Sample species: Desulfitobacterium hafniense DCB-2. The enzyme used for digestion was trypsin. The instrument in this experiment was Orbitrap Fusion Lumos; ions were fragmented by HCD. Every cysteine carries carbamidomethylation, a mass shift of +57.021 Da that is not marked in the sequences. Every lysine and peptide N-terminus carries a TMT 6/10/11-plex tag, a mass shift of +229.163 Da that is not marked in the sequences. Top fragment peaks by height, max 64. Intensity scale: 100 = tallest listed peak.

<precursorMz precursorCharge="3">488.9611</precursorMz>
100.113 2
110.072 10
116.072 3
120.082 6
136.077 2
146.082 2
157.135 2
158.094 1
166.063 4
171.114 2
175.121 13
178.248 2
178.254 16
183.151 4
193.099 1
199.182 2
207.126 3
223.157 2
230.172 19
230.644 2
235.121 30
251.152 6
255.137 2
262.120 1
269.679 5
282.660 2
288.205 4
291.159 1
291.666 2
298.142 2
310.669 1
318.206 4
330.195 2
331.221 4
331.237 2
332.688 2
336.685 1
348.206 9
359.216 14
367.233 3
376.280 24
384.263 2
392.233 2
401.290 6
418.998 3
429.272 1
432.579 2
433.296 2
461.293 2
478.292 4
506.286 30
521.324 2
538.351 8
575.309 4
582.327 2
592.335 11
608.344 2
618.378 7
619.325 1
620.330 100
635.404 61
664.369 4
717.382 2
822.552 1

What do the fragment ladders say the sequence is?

The precursor is at m/z 488.9611, its charge is 3+, and its neutral mass is 1463.861 Da.

y series read C-terminus first; origin at water plus a proton (19.018):
y1 175.121: +156.103 = R
y2 288.205: +113.084 = L/I
y3 401.290: +113.085 = L/I
y4 538.351: +137.061 = H
y5 635.404: +97.053 = P
From the final y ion to the full peptide (MH+): 829.46 = residues not identified by this step

b series from the N-terminal end, starting value H+ (1.007):
b1 359.216: +358.209 = perhaps E, after taking off the terminal +229.16
b2 506.286: +147.070 = F
b3 620.330: +114.044 = N
b4 717.382: +97.052 = P

Across the two ladders, b 717.382 to the complement of y 635.404: 113.09 = L/I

So far the sequence reads <358.209>FNPLPHLLR, with masses in place of the unread parts. I and L are not distinguished.

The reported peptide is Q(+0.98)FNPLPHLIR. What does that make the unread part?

The gap of 358.209 is (+229.16)-Q(+0.98), calculated 358.206.
Calculated mass 1463.845 Da; observed 1463.861 Da.

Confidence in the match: almost certain
Peak labels: 620.330 -> b3, 635.404 -> y5, 235.121 -> int(PH), 506.286 -> b2, 230.172 -> whole tag, 359.216 -> b1, 175.121 -> y1, 592.335 -> a3, 110.072 -> Imm-H, 348.206 -> int(LPH), 538.351 -> y4, 618.378 -> y5-NH3, 401.290 -> y3, 120.082 -> Imm-F, 251.152 -> int(HL), 269.679 -> y4++, 331.221 -> a1, 318.206 -> y5++, 478.292 -> a2, 288.205 -> y2, 207.126 -> int(PH-CO), 384.263 -> y3-NH3, 521.324 -> y4-NH3, 717.382 -> b4, 223.157 -> int(HL-CO), 461.293 -> int(LPHL), 158.094 -> y1-NH3, 262.120 -> int(FN)